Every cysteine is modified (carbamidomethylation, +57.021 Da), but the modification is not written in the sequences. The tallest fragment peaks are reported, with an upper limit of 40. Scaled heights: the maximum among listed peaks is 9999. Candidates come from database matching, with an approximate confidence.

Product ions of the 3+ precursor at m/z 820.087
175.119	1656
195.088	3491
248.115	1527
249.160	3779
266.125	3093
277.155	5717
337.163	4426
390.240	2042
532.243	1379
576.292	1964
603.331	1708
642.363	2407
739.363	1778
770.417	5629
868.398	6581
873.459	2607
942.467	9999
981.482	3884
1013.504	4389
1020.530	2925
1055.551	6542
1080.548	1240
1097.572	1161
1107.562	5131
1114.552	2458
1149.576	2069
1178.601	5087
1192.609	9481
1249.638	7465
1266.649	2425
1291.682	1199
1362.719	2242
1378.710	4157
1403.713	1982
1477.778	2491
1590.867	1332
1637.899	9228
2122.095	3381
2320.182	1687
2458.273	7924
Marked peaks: 175.119 (y1); 642.363 (y6); 770.417 (y7); 942.467 (y9); 1055.551 (y10); 1192.609 (y11); 1291.682 (y12); 1378.710 (y13); 1477.778 (y14); 1590.867 (y15); 2122.095 (y20); 195.088 (b2); 266.125 (b3); 337.163 (b4); 576.292 (b7); 868.398 (b9); 981.482 (b10); 1080.548 (b11); 1266.649 (b13); 1403.713 (b14); 248.115 (b3-H2O); 1149.576 (b12-H2O); 532.243 (PAAYE internal)
Sequence: HGAAPAAYEIVSVHIGDQPGELAR
Probability correct: 99%
Formula: C108H168N32O34; Calculated monoisotopic mass: 2457.2401 Da; Bond coverage: 14 of 23; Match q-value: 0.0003; Source protein: Prephenate dehydrogenase (SRIMR7_32390, A0ABY3Z977); Organism: Streptomyces rimosus

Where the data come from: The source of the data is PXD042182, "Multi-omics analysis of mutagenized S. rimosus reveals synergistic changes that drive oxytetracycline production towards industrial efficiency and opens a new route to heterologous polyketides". Species: Streptomyces rimosus subsp. rimosus. Sample conditions: material: cells. Enzyme used for proteolysis: trypsin. Instrument used: Q Exactive HF. Charge deconvolution was applied to those fragments whose charge was readable.